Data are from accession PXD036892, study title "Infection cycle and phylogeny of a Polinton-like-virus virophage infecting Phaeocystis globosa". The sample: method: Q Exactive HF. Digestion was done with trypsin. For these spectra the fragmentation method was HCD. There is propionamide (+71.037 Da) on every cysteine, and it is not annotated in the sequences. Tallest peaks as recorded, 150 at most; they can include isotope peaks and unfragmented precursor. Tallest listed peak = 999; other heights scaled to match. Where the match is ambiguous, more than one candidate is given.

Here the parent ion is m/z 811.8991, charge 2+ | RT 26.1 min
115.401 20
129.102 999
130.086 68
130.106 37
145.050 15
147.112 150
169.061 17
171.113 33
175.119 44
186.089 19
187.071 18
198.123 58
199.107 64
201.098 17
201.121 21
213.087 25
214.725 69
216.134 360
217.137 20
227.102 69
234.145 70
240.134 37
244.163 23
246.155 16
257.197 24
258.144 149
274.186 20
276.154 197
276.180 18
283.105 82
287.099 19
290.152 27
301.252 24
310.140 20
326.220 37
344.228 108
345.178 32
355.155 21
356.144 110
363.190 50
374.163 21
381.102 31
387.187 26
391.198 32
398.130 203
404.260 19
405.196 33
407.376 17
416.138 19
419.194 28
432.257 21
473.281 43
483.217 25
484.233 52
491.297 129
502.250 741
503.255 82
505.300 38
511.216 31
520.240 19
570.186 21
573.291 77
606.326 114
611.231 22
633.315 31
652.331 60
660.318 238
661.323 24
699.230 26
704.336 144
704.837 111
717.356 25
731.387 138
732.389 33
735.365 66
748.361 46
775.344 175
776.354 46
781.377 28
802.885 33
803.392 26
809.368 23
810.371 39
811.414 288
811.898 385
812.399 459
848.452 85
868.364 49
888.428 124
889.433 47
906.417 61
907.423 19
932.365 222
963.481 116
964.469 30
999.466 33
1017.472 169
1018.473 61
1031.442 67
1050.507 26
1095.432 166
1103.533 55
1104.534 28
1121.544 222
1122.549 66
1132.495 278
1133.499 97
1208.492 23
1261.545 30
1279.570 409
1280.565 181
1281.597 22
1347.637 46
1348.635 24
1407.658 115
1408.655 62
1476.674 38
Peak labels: 129.102 (y1-H2O), 130.086 (y1-NH3), 130.106 (y1-H2O isotope), 147.112 (y1), 198.123 (b2-H2O), 199.107 (b2-NH3), 216.134 (b2), 217.137 (b2 isotope), 227.102 (int(PE)), 257.197 (int(KK)), 258.144 (y2-H2O), 276.154 (y2), 326.220 (b3-H2O), 344.228 (b3), 356.144 (int(PEE)), 387.187 (y3-H2O), 391.198 (int(KFD)), 405.196 (y3), 473.281 (b4-H2O), 484.233 (y4-H2O), 491.297 (b4), 502.250 (y4), 503.255 (y4 isotope), 520.240 (int(KFDE)), 573.291 (y5), 606.326 (b5), 660.318 (y6), 661.323 (y6 isotope), 704.336 (y12++), 704.837 (y12++ isotope), 717.356 (b6-H2O), 735.365 (b6), 775.344 (y7), 776.354 (y7 isotope), 802.885 (p-H2O++), 803.392 (p-H2O++ isotope), 811.898 (p++), 812.399 (p++ isotope), 848.452 (b7), 888.428 (y8), 889.433 (y8 isotope), 963.481 (b8), 999.466 (y9-H2O), 1017.472 (y9), 1018.473 (y9 isotope), 1050.507 (b9), 1103.533 (b10-H2O), 1104.534 (b10-H2O isotope), 1121.544 (b10), 1122.549 (b10 isotope), 1132.495 (y10), 1133.499 (y10 isotope), 1261.545 (y11-H2O), 1279.570 (y11), 1280.565 (y11 isotope), 1347.637 (b12), 1348.635 (b12 isotope), 1407.658 (y12), 1408.655 (y12 isotope), 1476.674 (b13)
Call: SKKFDEIDSAPEEK
Reliability: 99%
PTMs: none; Formula: C70H111N17O27; Precursor error: +0.1 ppm; Matched intensity: 75%; Cleavages seen: 12 of 13; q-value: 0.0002; Precursor neutral mass: 1621.784 Da; Order not fixed by the main ion series: S1-K2